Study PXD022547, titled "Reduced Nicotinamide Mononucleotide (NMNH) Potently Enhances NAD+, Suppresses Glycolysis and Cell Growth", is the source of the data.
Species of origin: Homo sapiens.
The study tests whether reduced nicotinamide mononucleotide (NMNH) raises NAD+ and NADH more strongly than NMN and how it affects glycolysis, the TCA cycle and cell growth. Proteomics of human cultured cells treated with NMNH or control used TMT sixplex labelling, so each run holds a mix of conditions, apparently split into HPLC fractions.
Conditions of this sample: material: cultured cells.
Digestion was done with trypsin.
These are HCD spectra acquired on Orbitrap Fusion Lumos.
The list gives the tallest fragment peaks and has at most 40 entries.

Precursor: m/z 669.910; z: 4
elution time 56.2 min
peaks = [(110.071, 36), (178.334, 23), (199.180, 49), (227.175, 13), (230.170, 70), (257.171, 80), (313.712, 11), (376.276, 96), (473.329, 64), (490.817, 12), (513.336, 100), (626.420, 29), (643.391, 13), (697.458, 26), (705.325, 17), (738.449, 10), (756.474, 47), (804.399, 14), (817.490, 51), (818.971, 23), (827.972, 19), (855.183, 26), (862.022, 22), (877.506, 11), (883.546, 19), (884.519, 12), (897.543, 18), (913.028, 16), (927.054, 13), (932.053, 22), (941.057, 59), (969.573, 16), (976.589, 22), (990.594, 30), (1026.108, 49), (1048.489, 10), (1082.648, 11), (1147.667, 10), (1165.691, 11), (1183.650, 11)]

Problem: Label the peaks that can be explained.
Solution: 110.071 = immonium H, 199.180 = a(2), 227.175 = b(2), 230.170 = intact tag, 257.171 = y(2)^2, 313.712 = y(3)^2, 376.276 = y(1), 513.336 = y(2), 626.420 = y(3), 697.458 = y(4), 756.474 = b(11)^2, 817.490 = y(18)^3, 855.183 = y(19)^3, 862.022 = b(13)^2, 897.543 = b(14)^2, 932.053 = b(15)-H2O^2, 941.057 = b(15)^2, 990.594 = b(16)^2, 1026.108 = b(17)^2, 1082.648 = b(18)^2, 1165.691 = y(9)

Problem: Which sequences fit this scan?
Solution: ILSTIDRELLK(tmt)PNASVALHK(tmt)
Posterior probability: 99%
Alternatives: none

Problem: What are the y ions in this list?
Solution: y1, y2, y3, y4, y9, y18 and y19.

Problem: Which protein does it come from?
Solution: 26S proteasome regulatory subunit 6B (PSMC4, P43686), residues 115 to 134.

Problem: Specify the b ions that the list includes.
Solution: b2, b11, b13, b14, b15, b16, b17 and b18.

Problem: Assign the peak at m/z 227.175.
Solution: At m/z 227.175 the ion is b(2), which denotes the first 2 residues (IL), charge 1+.